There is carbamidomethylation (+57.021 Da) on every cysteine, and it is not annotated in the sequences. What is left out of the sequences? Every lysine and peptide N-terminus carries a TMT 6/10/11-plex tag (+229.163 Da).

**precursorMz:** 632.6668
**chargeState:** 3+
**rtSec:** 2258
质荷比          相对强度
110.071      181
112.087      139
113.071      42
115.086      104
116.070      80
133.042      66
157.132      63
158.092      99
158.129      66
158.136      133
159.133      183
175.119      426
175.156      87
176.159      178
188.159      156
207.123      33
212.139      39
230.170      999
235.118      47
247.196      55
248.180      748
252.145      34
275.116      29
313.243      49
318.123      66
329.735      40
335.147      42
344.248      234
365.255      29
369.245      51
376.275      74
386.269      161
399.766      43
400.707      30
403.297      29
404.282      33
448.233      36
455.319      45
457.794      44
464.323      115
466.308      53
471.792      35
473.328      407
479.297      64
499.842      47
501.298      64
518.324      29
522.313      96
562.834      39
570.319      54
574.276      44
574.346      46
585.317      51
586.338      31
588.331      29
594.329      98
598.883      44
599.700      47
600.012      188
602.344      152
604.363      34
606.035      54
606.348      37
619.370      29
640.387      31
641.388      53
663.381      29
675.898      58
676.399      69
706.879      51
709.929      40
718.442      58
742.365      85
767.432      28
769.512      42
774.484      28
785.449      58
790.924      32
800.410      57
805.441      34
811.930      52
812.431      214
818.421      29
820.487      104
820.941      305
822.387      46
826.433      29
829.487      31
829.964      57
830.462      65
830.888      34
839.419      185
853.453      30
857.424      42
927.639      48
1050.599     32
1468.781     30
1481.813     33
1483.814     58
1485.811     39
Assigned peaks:
175.12,y1 +R
335.15,y2 +C
448.23,y3 +I
386.27,b1 +R
602.34,b3 +SE
641.39,b8(2+)
158.09,y1-17
318.12,y2-17
574.28,y5-98
742.37,y7-98
839.42,y8-98
706.88,y11-98(2+)
585.32,b3-17
471.79,b4-17(2+)
604.36,b7-17(2+)
675.90,b9-98(2+)
574.35,a3
600.01,prec-98(3+)
112.09,imm(R-17)
133.04,imm(C(cam))
230.17,tag ion
676.40,b9-98(2+) 13C
First choice: RSEKPPAGS[Phospho]ICR 0.99
Modified residues: phosphorylation on S9 | Calculated monoisotopic mass: 1894.9854 Da | Bonds covered: 6 of 11 | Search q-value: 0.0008 | Protein match: Ribosomal RNA processing protein 1 homolog A (RRP1, P56182) | Protein positions: 264-275 | Protein's organism: Homo sapiens | Order taken from the database: S2-E3, K4-G8

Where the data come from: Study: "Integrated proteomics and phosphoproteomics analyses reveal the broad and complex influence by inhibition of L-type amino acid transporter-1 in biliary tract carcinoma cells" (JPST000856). Source species: Homo sapiens. Conditions of this sample: strain: KKU-100; material: biliary tract cancer cells; extract: IMAC phosphopeptide enrichment. Digestion protease: trypsin. MS instrument: Q Exactive.